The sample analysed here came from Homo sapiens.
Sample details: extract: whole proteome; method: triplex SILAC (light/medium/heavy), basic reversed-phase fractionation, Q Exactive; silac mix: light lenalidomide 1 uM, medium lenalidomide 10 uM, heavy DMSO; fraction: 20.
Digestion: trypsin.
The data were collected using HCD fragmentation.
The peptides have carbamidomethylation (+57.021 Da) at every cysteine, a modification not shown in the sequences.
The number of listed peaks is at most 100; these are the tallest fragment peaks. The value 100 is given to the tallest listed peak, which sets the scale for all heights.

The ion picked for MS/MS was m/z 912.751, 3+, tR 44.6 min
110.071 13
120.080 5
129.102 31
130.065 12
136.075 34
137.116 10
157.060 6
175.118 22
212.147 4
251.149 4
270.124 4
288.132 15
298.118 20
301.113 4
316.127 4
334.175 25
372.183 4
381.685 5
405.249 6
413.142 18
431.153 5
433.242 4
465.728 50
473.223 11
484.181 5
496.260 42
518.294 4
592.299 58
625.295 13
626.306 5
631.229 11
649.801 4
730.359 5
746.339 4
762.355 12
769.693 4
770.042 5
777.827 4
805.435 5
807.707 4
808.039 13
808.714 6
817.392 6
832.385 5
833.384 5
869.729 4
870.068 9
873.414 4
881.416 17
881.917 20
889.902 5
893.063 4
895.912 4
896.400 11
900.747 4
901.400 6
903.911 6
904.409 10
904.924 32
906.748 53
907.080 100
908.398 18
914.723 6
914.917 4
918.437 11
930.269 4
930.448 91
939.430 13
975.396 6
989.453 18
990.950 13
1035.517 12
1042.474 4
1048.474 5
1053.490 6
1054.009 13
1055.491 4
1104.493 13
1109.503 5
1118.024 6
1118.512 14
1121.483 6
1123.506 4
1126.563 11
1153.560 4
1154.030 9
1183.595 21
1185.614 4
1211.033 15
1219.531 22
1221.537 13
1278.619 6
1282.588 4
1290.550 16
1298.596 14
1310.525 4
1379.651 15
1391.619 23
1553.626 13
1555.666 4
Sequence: EWDAEKTDGMFKDGPVPAHEPSHR, probability 99%
PTMs: none
Calculated monoisotopic mass: 2735.2398 Da
Intensity explained: 57%
Cleavages seen: 17 of 23
Protein match: Coiled-coil domain-containing protein 9 (CCDC9, Q9Y3X0)
Position in protein: 292-315
Taxon: Homo sapiens
Annotated peaks:
110.07  immonium H
120.08  immonium F
175.12  y1+
288.13  a2+
298.12  b2-H2O+
316.13  b2+
381.69  y6++
413.14  b3-H2O+
431.15  b3+
465.73  y8++
484.18  b4-H2O+
496.26  y4+
592.30  y11++
625.30  y5+
631.23  b5+
649.80  y12++
762.36  y6+
807.71  y22+++
833.38  y7+
869.73  y23+++
870.07  y23+++ isotope
881.42  y16++
881.92  y16++ isotope
903.91  b16++
904.41  b16++ isotope
906.75  precursor-H2O+++
907.08  precursor-NH3+++
930.45  y8+
975.40  b8+
989.45  y18++
1053.49  y19++
1109.50  y20-NH3++
1118.02  y20++
1126.56  y10+
1153.56  y21++
1183.60  y11+
1211.03  y22++
1298.60  y12+
1310.53  b11+
1553.63  b13+